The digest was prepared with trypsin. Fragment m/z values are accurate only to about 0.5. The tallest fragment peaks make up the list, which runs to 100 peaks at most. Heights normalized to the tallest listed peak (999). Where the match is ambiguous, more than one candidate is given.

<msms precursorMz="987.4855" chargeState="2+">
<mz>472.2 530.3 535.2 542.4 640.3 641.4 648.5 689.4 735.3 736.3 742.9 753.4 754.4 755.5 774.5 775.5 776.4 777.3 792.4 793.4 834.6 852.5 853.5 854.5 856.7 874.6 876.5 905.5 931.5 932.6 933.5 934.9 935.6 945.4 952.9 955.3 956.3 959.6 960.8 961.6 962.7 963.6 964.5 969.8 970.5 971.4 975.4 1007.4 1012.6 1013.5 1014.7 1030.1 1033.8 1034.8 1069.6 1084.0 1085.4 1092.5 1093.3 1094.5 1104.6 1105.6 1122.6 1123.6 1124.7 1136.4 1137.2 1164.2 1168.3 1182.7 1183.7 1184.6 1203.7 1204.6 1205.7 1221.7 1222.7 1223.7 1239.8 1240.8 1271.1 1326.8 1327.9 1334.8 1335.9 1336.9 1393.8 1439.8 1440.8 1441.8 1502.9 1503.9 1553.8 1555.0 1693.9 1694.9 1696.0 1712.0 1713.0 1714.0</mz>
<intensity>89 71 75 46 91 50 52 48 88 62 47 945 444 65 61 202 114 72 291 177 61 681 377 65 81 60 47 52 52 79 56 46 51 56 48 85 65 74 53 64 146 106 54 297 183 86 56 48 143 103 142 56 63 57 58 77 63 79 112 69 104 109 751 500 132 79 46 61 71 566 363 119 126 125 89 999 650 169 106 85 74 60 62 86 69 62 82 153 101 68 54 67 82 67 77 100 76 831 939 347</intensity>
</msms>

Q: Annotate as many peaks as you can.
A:
472.2: b5
535.2: y5
640.3: b7
641.4: b7+i
648.5: y6
735.3: y7 or b8-18
753.4: b8
754.4: b8+i
774.5: y8-18
775.5: y8-17
776.4: y8-17+i
792.4: y8
793.4: y8+i
834.6: b9-18
852.5: b9
853.5: b9+i
905.5: y9
962.7: y10
963.6: y10+i
1012.6: b10
1013.5: b10+i
1069.6: b11
1104.6: y11-18
1105.6: y11-17
1122.6: y11
1123.6: y11+i
1182.7: b12
1183.7: b12+i
1203.7: y12-18
1221.7: y12
1222.7: y12+i
1239.8: b13
1240.8: b13+i
1326.8: b14
1327.9: b14+i
1334.8: y13
1335.9: y13+i
1439.8: b15
1440.8: b15+i
1502.9: y15
1553.8: b16
1555.0: b16+i
1693.9: b18-18
1694.9: b18-17
1696.0: b18-17+i
1712.0: b18
1713.0: b18+i

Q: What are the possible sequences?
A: AGLDDPAIVC[Carbamidomethyl]GIGSINGTPF
How sure: 0.99